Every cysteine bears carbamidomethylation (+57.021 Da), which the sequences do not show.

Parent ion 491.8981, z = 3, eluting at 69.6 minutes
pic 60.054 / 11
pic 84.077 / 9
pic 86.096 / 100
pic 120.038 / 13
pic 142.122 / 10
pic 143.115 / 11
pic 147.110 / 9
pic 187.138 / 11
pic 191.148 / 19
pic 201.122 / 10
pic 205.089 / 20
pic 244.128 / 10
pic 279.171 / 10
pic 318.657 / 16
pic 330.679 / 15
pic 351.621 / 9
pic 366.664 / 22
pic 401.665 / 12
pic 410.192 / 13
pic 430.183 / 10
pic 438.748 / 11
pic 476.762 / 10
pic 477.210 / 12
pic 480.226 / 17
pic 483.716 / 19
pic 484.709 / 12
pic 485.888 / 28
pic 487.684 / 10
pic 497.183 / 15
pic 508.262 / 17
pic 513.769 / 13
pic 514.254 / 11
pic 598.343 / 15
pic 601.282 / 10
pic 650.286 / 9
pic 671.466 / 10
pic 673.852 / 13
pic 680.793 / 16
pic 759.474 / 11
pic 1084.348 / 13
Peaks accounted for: {"86.096": "Imm-L/I", "485.888": "precursor-H2O+++", "680.793": "y12++", "487.684": "y8-H2O++"}
Candidate sequences:
- LTGPIPDSFGEFR with a potassium ion in place of a proton (+37.956 Da); the site is not settled (long shot, 35%)
- other (likely, 65%)
Observed mass: 1472.672 Da

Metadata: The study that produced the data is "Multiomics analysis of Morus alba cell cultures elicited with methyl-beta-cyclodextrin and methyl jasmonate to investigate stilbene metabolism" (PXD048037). The sample under study is from Morus alba. Sample conditions: material: suspension culture cells; extract: total protein, phenol extraction, tryptic digest; treatment: control (unelicited); time: 24 h. Protease used: trypsin. For these measurements the instrument was 6550 iFunnel Q-TOF LC/MS and fragmentation was done by CID.